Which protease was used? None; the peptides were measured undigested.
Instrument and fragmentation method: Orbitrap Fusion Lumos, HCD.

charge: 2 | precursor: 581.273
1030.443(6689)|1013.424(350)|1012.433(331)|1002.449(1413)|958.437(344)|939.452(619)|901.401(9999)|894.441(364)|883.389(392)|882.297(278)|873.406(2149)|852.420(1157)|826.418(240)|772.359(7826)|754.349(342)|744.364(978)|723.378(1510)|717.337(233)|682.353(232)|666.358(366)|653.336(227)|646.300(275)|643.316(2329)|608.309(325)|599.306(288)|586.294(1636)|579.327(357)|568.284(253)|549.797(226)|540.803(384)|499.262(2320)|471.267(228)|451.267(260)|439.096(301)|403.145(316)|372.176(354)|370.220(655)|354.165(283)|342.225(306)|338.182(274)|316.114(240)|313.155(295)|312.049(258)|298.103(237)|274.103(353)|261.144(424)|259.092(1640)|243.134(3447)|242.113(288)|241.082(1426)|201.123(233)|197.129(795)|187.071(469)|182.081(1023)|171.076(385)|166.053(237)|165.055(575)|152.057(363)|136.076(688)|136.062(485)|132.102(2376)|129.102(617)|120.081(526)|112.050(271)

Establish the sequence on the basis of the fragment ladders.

The uncharged mass of the precursor at m/z 581.273 (2+) is 1160.531 Da.

Stepping through the b ions from the N-terminus, beginning from a proton (1.007):
b 370.220: +369.213 = a gap, left open
b 499.262: +129.042 = E
b 586.294: +87.032 = S
b 643.316: +57.022 = G
b 772.359: +129.043 = E
b 901.401: +129.042 = E
b 1030.443: +129.042 = E
MH+ minus water minus the last b ion: 113.09 = L/I

These singly charged ions give only part of the sequence: <369.213>ESGEEEL. I and L are not distinguished.

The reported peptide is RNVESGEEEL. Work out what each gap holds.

369.213 = RNV (calculated 369.212)
Total: 1160.531 Da calculated, 1160.531 Da from the precursor.

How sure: 99%
Explained peaks: b8 901.40, b7 772.36, b9 1030.44, y2-H2O 243.13, y1 132.10, b6 643.32, b4 499.26, a8 873.41, EE internal 259.09, b5 586.29, EE-H2O internal 241.08, a9 1002.45, a7 744.36, b3 370.22, GE internal 187.07, y2 261.14, b8-H2O 883.39, y3-H2O 372.18, ESG internal 274.10, b9-NH3 1013.42, b7-H2O 754.35, b9-H2O 1012.43, ESGE internal 403.15, a3 342.23, b6-H2O^2 313.16, b5-H2O 568.28, GEE internal 316.11, GEE-H2O internal 298.10, a4 471.27